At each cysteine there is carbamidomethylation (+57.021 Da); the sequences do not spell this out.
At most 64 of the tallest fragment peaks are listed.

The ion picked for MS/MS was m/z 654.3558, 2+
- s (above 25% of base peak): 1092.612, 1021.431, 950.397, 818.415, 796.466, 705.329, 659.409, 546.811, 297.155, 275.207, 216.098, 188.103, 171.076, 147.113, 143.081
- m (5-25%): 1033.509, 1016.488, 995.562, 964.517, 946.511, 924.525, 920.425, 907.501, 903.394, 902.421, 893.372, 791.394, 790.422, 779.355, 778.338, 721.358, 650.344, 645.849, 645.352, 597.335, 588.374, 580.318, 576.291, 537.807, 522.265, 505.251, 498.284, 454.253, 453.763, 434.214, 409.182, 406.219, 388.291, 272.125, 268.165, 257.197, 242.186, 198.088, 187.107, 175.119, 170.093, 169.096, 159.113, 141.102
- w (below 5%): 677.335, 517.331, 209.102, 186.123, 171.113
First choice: NTPAQHAAEIKK
P(correct): 99%
Runners-up: none
Modified residues: none; Elemental formula: C56H94N18O18; Calculated monoisotopic mass: 1306.6993 Da; Backbone bonds with an ion: 11 of 11; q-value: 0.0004; Source protein: Extra-cytoplasmic Solute Receptor protein (bug, Q1LR19); Taxon: Cupriavidus metallidurans; Observed mass: 1306.697 Da; Order taken from the database: none
Matched peaks: 141.102 = int. PA-CO, 143.081 = int. AA, 147.113 = y1, 169.096 = int. PA, 188.103 = a2, 198.088 = b2-H2O, 209.102 = int. HA, 216.098 = b2, 242.186 = int. IK, 257.197 = y2-H2O, 272.125 = int. AAE, 275.207 = y2, 297.155 = int. PAQ, 388.291 = y3, 409.182 = int. HAAE, 434.214 = int. PAQH, 453.763 = y8-H2O++, 454.253 = y8-NH3++, 498.284 = y9++, 505.251 = int. PAQHA, 517.331 = y4, 537.807 = y10-H2O++, 546.811 = y10++, 576.291 = int. PAQHAA, 588.374 = y5, 597.335 = y11++, 645.352 = prec-H2O++, 645.849 = prec-NH3++, 659.409 = y6, 796.466 = y7, 903.394 = b9-NH3, 907.501 = y8-NH3, 920.425 = b9, 924.525 = y8, 995.562 = y9, 1016.488 = b10-NH3, 1033.509 = b10, 1092.612 = y10

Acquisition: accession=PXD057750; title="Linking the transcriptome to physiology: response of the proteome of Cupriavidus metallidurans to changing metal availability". Species sampled: Cupriavidus metallidurans CH34. Peptides were produced with trypsin as the protease. Instrument used: Orbitrap Exploris 480. Fragmentation used: HCD.